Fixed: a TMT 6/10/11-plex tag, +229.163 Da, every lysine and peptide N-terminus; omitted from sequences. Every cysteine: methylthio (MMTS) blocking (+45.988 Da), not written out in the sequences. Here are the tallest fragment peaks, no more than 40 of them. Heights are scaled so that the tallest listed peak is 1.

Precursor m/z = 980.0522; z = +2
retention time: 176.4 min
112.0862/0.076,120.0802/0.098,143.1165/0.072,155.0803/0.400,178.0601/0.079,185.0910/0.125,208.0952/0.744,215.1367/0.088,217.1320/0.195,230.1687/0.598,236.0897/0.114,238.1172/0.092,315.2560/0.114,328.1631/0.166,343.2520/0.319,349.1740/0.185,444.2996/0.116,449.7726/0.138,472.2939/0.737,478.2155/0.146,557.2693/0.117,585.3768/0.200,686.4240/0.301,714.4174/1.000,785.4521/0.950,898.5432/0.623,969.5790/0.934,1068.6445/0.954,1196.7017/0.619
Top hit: IEIEAIAVQGPFTTAGL (prob. 0.99)
Mods: only the fixed ones | Monoisotopic mass: 1958.0927 Da | Intensity explained: 77% | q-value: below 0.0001 | Source protein: 2-iminobutanoate/2-iminopropanoate deaminase (Rida, P52759) | Location: 121-137 | Taxon: Rattus norvegicus | Neutral mass: 1958.090 Da | Order not fixed by the main ion series: G10-L17
Fragment ions: 343.2520 b1, 472.2939 b2, 585.3768 b3, 714.4174 b4, 785.4521 b5, 898.5432 b6, 969.5790 b7, 1068.6445 b8, 1196.7017 b9, 315.2560 a1, 444.2996 a2, 686.4240 a4, 155.0803 int GP, 120.0802 immonium F, 230.1687 cleaved tag

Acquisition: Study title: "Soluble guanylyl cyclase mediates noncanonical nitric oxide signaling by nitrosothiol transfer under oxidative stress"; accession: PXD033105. The study covers Mus musculus and Rattus norvegicus. Proteins digested with trypsin, TMT 10-plex labelled, pooled, high-pH RP fractionated; biotinylated (formerly S-nitrosated) peptides enriched by avidin affinity; nano-LC C18 on Orbitrap, data-dependent CID MS/MS. The digesting enzyme was trypsin. These spectra were measured on Q Exactive HF.